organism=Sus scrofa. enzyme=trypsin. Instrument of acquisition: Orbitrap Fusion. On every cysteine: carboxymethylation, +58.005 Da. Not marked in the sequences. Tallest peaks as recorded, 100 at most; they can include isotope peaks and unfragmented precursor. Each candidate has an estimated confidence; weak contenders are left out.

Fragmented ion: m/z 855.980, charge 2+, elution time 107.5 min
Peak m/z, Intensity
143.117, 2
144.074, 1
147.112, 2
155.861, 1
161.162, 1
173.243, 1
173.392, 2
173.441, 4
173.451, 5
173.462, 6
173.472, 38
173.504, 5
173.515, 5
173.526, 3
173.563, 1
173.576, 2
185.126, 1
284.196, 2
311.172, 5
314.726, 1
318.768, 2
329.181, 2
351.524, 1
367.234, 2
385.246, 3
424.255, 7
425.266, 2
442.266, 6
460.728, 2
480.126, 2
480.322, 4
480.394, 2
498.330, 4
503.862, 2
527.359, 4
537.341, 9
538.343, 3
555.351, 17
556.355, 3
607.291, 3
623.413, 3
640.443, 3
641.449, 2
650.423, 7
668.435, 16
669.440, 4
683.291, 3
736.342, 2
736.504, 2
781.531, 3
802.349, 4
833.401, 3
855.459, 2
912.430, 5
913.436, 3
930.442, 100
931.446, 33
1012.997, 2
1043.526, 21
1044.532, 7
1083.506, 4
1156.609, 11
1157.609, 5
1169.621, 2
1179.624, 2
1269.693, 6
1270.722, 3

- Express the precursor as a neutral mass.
  Mass (neutral) 1709.945 Da, computed as (m/z − 1.00728) × 2.

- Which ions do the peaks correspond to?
  147.112 = y1 +K, 607.291 = y5, 736.342 = y6 +E, 930.442 = y8 +PP, 1043.526 = y9 +L, 1156.609 = y10 +L, 1269.693 = y11 +L, 284.196 = b3 +GII, 442.266 = b5 +SA, 555.351 = b6 +L, 668.435 = b7 +L, 912.430 = y8-H2O, 424.255 = b5-H2O, 537.341 = b6-H2O, 650.423 = b7-H2O, 143.117 = a2, 527.359 = a6, 640.443 = a7, 385.246 = int IISA, 683.291 = int PPETEE, 538.343 = b6-H2O isotope, 556.355 = b6 isotope, 641.449 = a7 isotope, 669.440 = b7 isotope, 913.436 = y8-H2O isotope, 931.446 = y8 isotope, 1044.532 = y9 isotope, 1157.609 = y10 isotope

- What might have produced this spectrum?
  GIISALLLPPETEETK
Assignment confidence: firm, 99%
Alternative assignments: none close

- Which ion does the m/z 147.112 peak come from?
  That's y1 at m/z 147.112, in other words the last residue (K), charge 1+.

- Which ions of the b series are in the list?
  b3, b5, b6 and b7.